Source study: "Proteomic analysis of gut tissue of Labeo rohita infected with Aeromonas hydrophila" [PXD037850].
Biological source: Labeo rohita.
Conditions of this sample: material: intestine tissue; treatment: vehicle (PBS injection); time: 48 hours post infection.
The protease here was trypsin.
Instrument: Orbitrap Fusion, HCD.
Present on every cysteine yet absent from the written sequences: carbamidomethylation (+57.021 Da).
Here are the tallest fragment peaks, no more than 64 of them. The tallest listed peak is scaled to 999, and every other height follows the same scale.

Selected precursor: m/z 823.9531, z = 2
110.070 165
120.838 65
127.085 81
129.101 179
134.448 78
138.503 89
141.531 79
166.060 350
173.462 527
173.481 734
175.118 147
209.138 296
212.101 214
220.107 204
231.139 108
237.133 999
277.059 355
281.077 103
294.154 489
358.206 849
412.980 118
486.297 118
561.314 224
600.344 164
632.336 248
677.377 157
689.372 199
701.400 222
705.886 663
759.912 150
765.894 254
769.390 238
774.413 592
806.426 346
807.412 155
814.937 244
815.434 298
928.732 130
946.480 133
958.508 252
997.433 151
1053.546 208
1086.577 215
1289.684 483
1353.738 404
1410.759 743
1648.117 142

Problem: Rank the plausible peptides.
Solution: VHGPGLQSGITNKPNK [99%]

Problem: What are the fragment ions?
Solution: imm H (110.070); y1-H2O (129.101); a2 (209.138); int. PN (212.101); b2 (237.133); b3 (294.154); y3 (358.206); y4 (486.297); b6 (561.314); y5 (600.344); y13²⁺ (677.377); b7 (689.372); y6 (701.400); y14²⁺ (705.886); y15-NH3²⁺ (765.894); y15²⁺ (774.413); precursor-H2O²⁺ (814.937); precursor-NH3²⁺ (815.434); y10 (1086.577); b13 (1289.684); y13 (1353.738); y14 (1410.759)

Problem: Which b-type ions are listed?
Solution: b2, b3, b6, b7 and b13.

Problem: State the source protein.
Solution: Filamin-A-like isoform X2 (ROHU_022969, A0A498MUQ8), residues 1243 to 1258.

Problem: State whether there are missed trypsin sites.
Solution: Zero.